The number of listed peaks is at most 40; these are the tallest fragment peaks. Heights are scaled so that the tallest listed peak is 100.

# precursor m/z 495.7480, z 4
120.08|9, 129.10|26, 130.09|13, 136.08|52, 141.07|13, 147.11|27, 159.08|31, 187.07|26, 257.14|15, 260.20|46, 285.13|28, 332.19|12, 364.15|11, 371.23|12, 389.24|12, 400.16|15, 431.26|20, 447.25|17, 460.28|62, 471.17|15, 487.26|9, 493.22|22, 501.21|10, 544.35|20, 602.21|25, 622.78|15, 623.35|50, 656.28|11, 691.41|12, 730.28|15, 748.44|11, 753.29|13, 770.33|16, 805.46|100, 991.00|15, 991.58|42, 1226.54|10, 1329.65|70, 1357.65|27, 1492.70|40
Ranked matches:
#1 HFDTNDKKEELYAELK (prob. 0.99)
Modifications: none; Calculated monoisotopic mass: 1978.9636 Da; Precursor mass error: -0.4 ppm; Measured neutral mass: 1978.963 Da; Order taken from the database: H1-F2, N5-D6, K7-E10
Fragment ions:
| m/z | ion |
|---|---|
| 147.11 | y1 |
| 260.20 | y2 |
| 389.24 | y3 |
| 460.28 | y4 |
| 623.35 | y5 |
| 285.13 | b2 |
| 400.16 | b3 |
| 501.21 | b4 |
| 730.28 | b6 |
| 622.78 | b10^2 |
| 1357.65 | b11 |
| 129.10 | y1-H2O |
| 130.09 | y1-NH3 |
| 371.23 | y3-H2O |
| 1226.54 | b10-H2O |
| 257.14 | a2 |
| 1329.65 | a11 |
| 364.15 | FDT internal |
| 120.08 | imm(F) |
| 136.08 | imm(Y) |

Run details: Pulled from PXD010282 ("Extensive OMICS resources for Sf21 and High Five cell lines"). The study's record names Spodoptera frugiperda and Trichoplusia ni. The peptides result from digestion with trypsin. Fragments with a clear isotope pattern were recalculated as singly charged ions.